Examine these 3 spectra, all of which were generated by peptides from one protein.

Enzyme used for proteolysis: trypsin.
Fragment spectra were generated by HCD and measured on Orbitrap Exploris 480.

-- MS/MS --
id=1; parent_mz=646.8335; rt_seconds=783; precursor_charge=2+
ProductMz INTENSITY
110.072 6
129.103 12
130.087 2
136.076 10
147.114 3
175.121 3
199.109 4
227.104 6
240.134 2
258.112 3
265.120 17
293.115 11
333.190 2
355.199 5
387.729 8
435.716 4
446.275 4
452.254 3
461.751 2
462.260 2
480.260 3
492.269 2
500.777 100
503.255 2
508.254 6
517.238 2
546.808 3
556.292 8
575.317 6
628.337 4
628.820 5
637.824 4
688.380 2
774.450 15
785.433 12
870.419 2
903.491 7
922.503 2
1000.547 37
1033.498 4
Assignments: 175.121 y1 | 333.190 y3 | 446.275 y4 | 575.317 y5 | 774.450 y7 | 387.729 y7(2+) | 903.491 y8 | 452.254 y8(2+) | 1000.547 y9 | 500.777 y9(2+) | 293.115 b2 | 492.269 y9-NH3(2+) | 556.292 y10-H2O(2+) | 265.120 a2 | 637.824 precursor-H2O(2+) | 199.109 internal-EP-CO | 227.104 internal-EP | 355.199 internal-PEK | 136.076 imm Y
Proposed peptide: YEPEKAELASR (near certain)

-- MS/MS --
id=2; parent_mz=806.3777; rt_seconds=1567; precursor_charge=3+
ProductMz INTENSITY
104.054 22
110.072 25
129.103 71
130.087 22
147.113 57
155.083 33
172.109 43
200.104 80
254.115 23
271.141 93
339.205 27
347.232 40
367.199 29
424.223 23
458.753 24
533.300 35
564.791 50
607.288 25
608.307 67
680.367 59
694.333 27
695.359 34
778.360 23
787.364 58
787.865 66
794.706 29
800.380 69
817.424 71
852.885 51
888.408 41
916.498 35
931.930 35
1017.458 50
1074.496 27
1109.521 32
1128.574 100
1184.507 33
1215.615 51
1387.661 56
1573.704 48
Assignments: 147.113 y1 | 347.232 y3 | 533.300 y5 | 680.367 y6 | 817.424 y7 | 916.498 y8 | 458.753 y8(2+) | 1128.574 y10 | 564.791 y10(2+) | 1215.615 y11 | 608.307 y11(2+) | 1387.661 y13 | 694.333 y13(2+) | 1573.704 y15 | 787.364 y15(2+) | 852.885 y16(2+) | 888.408 y17(2+) | 931.930 y18(2+) | 1017.458 y20(2+) | 1109.521 y22(2+) | 200.104 b2 | 271.141 b3 | 129.103 y1-H2O | 130.087 y1-NH3 | 778.360 y15-H2O(2+) | 254.115 b3-NH3 | 367.199 b4-NH3 | 424.223 b5-NH3 | 695.359 b8-H2O | 1184.507 b13-H2O | 172.109 a2 | 800.380 precursor-H2O(3+) | 104.054 imm M | 110.072 imm H | 787.865 y15(2+) iso1
Proposed peptide: QAALGNSAMGEGDSPDVHFADTVK (near certain)

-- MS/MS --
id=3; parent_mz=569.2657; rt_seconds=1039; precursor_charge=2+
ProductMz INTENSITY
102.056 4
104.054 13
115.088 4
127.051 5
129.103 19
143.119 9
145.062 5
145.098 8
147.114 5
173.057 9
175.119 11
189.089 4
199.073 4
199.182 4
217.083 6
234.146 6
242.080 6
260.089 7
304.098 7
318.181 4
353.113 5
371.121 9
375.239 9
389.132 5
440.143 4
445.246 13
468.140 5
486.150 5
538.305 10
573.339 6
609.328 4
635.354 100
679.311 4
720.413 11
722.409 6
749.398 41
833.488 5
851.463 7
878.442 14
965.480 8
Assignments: 175.119 y1 | 375.239 y3 | 538.305 y4 | 635.354 y5 | 318.181 y5(2+) | 749.398 y6 | 878.442 y7 | 965.480 y8 | 173.057 b2 | 260.089 b3 | 389.132 b4 | 242.080 b3-H2O | 371.121 b4-H2O | 486.150 b5-NH3 | 145.062 a2 | 189.089 internal-SE-CO | 199.073 internal-SE-H2O | 217.083 internal-SE | 102.056 imm E
Proposed peptide: N[Deamidated]GSENPYTVR (near certain)

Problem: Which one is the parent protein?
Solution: succinate dehydrogenase (C3Y92_04765, A0A4P6HHJ3, Solidesulfovibrio carbinolicus).

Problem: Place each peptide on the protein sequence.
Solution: QAALGNSAMGEGDSPDVHFADTVK (52-75), YEPEKAELASR (291-301), NGSENPYTVR (460-469).

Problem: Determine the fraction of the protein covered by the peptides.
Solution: Coverage = 45/607 residues = 7%.